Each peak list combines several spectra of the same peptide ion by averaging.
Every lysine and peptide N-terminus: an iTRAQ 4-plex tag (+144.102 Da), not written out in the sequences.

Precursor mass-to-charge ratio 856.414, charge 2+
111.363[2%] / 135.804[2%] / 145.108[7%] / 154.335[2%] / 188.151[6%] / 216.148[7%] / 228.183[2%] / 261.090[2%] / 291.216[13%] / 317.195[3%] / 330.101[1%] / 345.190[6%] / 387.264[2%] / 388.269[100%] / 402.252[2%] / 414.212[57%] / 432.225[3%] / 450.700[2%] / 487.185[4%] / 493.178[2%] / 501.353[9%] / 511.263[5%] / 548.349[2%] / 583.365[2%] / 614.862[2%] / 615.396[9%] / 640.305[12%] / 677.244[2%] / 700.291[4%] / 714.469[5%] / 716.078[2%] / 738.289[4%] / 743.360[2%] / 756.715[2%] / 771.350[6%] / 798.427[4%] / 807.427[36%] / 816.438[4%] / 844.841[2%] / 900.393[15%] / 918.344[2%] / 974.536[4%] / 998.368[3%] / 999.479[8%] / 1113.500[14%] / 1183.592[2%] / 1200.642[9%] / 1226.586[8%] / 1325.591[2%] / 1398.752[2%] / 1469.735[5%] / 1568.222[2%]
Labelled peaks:
  291.216 y1 +K
  388.269 y2 +P
  501.353 y3 +L
  615.396 y4 +N
  714.469 y5 +V
  1200.642 y9
  216.148 b1 +A
  345.190 b2 +E
  738.289 b5 +S[+79.9663]PE
  998.368 b7 +ME
  414.212 b3-H3PO4
  511.263 b4-H3PO4
  640.305 b5-H3PO4
  771.350 b6-H3PO4
  900.393 b7-H3PO4
  1113.500 b9-H3PO4
  1226.586 b10-H3PO4
  188.151 a1
  317.195 a2
  807.427 prec-H3PO4^2+
  261.090 int. EM
  487.185 int. PEME
  700.291 int. PEMEVN
  145.108 tag ion
Match: AES[+79.9663]PEMEVNLPK - 0.99
Molecular formula: C65[13C]6H119N16[15N]2O26PS
Calculated mass: 1710.8143 Da
Intensity explained: 83%
Backbone bonds with an ion: 9 of 11
Stretches of unproven order: P4-E5, M6-E7

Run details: Source organism: Mus musculus. Fragment ions were generated by HCD.